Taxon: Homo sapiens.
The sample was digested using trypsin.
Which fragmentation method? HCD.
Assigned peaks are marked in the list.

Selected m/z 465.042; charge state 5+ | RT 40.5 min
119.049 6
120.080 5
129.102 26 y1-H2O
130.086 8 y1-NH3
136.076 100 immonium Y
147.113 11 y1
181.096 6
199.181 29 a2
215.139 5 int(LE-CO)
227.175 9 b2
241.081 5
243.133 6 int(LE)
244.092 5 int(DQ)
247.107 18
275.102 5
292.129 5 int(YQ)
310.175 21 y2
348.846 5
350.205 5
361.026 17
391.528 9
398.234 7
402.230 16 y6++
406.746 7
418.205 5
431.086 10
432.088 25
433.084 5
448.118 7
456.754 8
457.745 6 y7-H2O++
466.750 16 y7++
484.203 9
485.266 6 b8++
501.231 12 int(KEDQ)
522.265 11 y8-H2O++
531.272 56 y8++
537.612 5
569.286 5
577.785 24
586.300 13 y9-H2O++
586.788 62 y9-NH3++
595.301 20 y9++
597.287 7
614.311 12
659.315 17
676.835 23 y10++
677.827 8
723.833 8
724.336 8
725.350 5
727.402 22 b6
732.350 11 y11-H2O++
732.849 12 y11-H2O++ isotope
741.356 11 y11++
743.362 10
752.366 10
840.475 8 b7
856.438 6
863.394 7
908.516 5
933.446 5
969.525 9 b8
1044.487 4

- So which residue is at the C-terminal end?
  It is lysine (K).

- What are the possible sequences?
  LIKEDQLEYQEELRSHYK (99%)

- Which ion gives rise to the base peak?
  Identity of m/z 136.076: immonium Y - the immonium ion of tyrosine.

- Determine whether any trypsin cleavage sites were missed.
  2, located after K3 and R14.

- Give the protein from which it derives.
  Dedicator of cytokinesis protein 10 (DOCK10, Q96BY6), residues 2118 to 2135.